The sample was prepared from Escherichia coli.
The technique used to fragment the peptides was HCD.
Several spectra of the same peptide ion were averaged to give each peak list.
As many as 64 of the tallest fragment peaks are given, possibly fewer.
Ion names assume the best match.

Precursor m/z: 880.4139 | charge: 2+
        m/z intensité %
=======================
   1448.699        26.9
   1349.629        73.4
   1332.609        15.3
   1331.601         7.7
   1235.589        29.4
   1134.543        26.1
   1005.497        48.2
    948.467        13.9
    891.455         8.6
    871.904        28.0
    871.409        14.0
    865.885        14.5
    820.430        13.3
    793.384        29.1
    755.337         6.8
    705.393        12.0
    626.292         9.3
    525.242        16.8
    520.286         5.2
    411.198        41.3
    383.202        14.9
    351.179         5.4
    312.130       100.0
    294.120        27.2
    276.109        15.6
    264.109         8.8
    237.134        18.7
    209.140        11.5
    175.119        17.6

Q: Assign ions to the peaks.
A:
y1+ +R	175.119
y7+	705.393
y9+ +GE	891.455
y10+ +G	948.467
y11+ +G	1005.497
y12+ +E	1134.543
y13+ +T	1235.589
y14+ +N	1349.629
y15+ +V	1448.699
b3+ +SSH	312.130
b4+ +V	411.198
b5+ +N	525.242
b6+ +T	626.292
b7+ +E	755.337
y14-NH3+	1332.609
b3-H2O+	294.120
a4+	383.202
parent-H2O++	871.409
parent-NH3++	871.904
int. HV-CO	209.140
int. HV	237.134
int. HVN	351.179

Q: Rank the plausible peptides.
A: SSHVNTEGGGEASSTAIR
ID confidence: 0.99
Competing matches: nothing close

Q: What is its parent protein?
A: RNA polymerase sigma-54 factor (rpoN, P24255), residues 404 to 421.